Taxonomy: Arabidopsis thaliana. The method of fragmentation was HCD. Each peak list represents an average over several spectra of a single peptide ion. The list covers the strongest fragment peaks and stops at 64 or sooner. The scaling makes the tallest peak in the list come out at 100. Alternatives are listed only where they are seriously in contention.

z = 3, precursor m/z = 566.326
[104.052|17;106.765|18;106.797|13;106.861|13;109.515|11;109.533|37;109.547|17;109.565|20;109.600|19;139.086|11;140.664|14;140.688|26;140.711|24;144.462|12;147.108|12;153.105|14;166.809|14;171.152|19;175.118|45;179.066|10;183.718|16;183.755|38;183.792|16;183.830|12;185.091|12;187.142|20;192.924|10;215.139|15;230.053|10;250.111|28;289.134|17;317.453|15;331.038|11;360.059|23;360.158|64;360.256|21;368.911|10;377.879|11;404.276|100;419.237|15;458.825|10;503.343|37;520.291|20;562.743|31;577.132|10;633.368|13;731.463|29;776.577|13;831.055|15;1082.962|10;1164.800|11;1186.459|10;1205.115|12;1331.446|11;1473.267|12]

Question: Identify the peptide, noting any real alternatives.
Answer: (itraq8)-VVLDMTTLTIMR (0.99)

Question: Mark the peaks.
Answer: 175.118 [y1]; 419.237 [y3]; 520.291 [y4]; 633.368 [y5]; 404.276 [b1]; 503.343 [b2]; 731.463 [b4]; 289.134 [y2-NH3]; 360.158 [internal-LDM]; 104.052 [immonium M]

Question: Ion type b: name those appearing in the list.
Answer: b1, b2 and b4.

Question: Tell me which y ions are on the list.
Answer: y1, y3, y4 and y5.

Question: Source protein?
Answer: 26S proteasome regulatory subunit 10B homolog A (RPT4A, Q9SEI3), residues 104 to 115; the same sequence is also encoded elsewhere (other genes: 1).